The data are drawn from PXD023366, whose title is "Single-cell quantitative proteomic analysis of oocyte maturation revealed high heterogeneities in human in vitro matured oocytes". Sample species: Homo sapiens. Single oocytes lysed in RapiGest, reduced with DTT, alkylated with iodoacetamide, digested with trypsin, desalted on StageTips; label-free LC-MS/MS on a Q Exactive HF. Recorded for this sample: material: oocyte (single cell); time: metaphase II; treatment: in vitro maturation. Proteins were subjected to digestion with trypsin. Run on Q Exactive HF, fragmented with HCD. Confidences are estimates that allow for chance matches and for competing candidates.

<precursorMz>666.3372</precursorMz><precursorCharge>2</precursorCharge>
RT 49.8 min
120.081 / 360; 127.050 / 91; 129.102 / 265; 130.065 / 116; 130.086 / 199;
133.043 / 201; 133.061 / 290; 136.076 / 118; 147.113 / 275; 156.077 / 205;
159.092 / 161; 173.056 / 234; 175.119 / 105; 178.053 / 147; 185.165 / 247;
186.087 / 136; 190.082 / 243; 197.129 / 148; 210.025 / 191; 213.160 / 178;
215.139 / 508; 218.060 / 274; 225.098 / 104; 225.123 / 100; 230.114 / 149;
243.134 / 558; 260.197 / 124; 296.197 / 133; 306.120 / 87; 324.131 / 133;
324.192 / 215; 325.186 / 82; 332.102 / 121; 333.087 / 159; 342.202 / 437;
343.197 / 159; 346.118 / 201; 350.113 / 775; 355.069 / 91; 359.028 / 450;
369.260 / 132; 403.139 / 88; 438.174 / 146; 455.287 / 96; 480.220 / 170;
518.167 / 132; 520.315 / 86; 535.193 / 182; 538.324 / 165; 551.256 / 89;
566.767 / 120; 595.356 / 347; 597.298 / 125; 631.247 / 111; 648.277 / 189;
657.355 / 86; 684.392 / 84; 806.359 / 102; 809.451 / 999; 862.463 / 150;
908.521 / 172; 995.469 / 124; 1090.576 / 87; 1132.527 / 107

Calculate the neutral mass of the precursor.
Applying (m/z − 1.00728) × 2 yields 1330.660 Da.

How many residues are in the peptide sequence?
12 residues long.

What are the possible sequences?
EIVLTQIGQC[Carbamidomethyl]GN 0.99

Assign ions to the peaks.
mz,ion
133.04,imm(C(cam))
133.06,y1
173.06,y2-17
190.08,y2
215.14,a2
225.12,b2-18
243.13,b2
324.19,b3-18
325.19,int. LTQ-18
332.10,y3-18
333.09,y3-17
342.20,b3
343.20,int. LTQ
346.12,int. GQC[Carbamidomethyl]
350.11,y3
403.14,int. GQC[Carbamidomethyl]G
455.29,b4
518.17,y5-17
535.19,y5
538.32,b5-18
631.25,y6-17
648.28,y6
684.39,b6

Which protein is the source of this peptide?
Tubulin beta-8 chain (TUBB8, Q3ZCM7), residues 3 to 14.

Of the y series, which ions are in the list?
y1, y2, y3, y5 and y6.